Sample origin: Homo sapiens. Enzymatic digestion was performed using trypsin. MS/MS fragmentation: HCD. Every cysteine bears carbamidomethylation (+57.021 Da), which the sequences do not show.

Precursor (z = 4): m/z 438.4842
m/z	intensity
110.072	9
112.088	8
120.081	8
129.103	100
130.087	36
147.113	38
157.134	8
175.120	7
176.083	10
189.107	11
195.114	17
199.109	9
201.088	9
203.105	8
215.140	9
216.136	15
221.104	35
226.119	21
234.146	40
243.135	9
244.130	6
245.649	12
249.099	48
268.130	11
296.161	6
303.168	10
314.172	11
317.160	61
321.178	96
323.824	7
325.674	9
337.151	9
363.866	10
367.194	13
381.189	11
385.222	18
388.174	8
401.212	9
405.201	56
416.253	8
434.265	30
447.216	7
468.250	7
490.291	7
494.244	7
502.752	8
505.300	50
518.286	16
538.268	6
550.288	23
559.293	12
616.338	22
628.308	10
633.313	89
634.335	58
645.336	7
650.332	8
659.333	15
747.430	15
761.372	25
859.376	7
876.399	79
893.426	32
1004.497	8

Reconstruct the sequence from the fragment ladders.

Precursor m/z 438.4842, charge 4+, neutral mass 1749.908 Da.

With water plus a proton (19.018) as the starting point, the y ladder from the C-terminus reads:
y1 147.113: +128.095 = K
y2 234.146: +87.033 = S
y3 321.178: +87.032 = S
y4 434.265: +113.087 = L/I
y5 505.300: +71.035 = A
y7 747.430: +242.130 = possibly E + L/I, or K + N
Final y -> MH+: 1003.48 = an open gap

b series, N-terminal end first, starting from the mass of a proton (1.007):
b2 249.099: +248.092 = possibly M(+15.99) + T
b3 405.201: +156.102 = R
b4 518.286: +113.085 = L/I
b5 633.313: +115.027 = D
b6 761.372: +128.059 = Q
b7 876.399: +115.027 = D
b8 1004.497: +128.098 = K

These singly charged ions give only part of the sequence: [gap 248.092]RLDQDK[gap 242.130]ALSSK. I and L are not distinguished.

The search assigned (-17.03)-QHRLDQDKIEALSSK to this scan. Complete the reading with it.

(-17.03)-QH accounts for the 248.092 gap (calc. 248.091).
IE accounts for the 242.130 gap (calc. 242.127).
The whole peptide comes to 1749.901 Da, against 1749.908 measured.

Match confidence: 99%
Fragment assignments: 147.11 is y1 | 234.15 is y2 | 321.18 is y3 | 434.27 is y4 | 505.30 is y5 | 747.43 is y7 | 249.10 is b2 | 405.20 is b3 | 203.11 is b3++ | 518.29 is b4 | 633.31 is b5 | 317.16 is b5++ | 761.37 is b6 | 381.19 is b6++ | 876.40 is b7 | 1004.50 is b8 | 502.75 is b8++ | 559.29 is b9++ | 659.33 is b11++ | 129.10 is y1-H2O | 130.09 is y1-NH3 | 216.14 is y2-H2O | 303.17 is y3-H2O | 416.25 is y4-H2O | 616.34 is y6-H2O | 388.17 is b3-NH3 | 859.38 is b7-NH3 | 550.29 is b9-H2O++ | 650.33 is b11-H2O++ | 221.10 is a2 | 490.29 is a4 | 201.09 is internal EA | 215.14 is internal IE-CO | 243.14 is internal IE | 244.13 is internal DK | 296.16 is internal IEA-H2O | 314.17 is internal IEA | 385.22 is internal RLD | 110.07 is imm H | 112.09 is imm R-NH3